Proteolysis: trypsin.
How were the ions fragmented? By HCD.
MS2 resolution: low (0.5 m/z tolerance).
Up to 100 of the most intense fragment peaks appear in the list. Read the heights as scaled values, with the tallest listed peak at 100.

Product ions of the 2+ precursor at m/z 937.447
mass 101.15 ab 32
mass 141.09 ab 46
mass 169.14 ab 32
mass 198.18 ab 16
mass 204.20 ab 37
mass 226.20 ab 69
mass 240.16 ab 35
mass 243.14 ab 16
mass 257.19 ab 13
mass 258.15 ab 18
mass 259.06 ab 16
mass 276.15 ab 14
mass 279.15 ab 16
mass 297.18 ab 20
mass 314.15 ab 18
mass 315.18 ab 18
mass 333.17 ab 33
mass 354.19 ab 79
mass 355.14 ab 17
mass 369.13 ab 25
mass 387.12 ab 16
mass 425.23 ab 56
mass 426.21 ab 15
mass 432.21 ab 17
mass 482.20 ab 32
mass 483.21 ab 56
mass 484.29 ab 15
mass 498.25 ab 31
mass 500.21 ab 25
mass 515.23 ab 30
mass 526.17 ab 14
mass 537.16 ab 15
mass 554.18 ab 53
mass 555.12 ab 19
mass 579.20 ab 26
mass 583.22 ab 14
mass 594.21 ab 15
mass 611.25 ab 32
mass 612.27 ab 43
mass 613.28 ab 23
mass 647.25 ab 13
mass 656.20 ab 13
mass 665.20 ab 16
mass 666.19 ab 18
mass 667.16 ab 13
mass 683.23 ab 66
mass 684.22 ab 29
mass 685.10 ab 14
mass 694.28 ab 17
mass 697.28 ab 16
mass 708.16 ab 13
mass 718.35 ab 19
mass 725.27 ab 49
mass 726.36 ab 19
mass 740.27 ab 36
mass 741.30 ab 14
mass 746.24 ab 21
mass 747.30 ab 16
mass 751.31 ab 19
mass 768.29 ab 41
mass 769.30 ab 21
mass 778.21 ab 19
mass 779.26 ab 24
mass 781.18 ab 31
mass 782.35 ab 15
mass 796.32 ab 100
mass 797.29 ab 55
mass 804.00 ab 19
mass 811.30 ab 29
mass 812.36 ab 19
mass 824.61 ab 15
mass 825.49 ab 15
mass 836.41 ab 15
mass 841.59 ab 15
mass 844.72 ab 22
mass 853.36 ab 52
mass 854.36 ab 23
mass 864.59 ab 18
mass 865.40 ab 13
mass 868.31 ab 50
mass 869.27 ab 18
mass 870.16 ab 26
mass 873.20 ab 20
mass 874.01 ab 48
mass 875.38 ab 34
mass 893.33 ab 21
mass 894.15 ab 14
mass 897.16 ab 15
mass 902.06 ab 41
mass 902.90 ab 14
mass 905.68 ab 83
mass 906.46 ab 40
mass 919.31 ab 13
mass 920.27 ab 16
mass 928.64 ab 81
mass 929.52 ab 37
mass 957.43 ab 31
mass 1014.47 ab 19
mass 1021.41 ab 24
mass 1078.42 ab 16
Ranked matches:
  APQQEELPLSSDM[Oxidation]VEK[Carbamidomethyl], 65%
  APQQEELPLSSDM[Oxidation]VE[Carbamidomethyl]K, 5%
  another sequence or form, 30%
These differ only in where the modification sits.
Measured neutral mass: 1872.879 Da
What each peak is, taking the likeliest candidate:
141.09 → a2+
169.14 → b2+
204.20 → y1+
279.15 → b3-H2O+
297.18 → b3+
333.17 → y2+
425.23 → b4+
426.21 → b4+ isotope
432.21 → y3+
526.17 → a5+
537.16 → b5-NH3+
554.18 → b5+
555.12 → b5+ isotope
579.20 → y4+
665.20 → b6-H2O+
666.19 → b6-NH3+
683.23 → b6+
684.22 → b6+ isotope
694.28 → y5+
725.27 → y12++
768.29 → a7+
779.26 → b7-NH3+
781.18 → y6+
782.35 → y6+ isotope
796.32 → b7+
797.29 → b7+ isotope
853.36 → y14++
868.31 → y7+
869.27 → y7+ isotope
875.38 → b8-H2O+
893.33 → b8+
894.15 → b8+ isotope
902.06 → y15++
928.64 → precursor-H2O++
1078.42 → y9+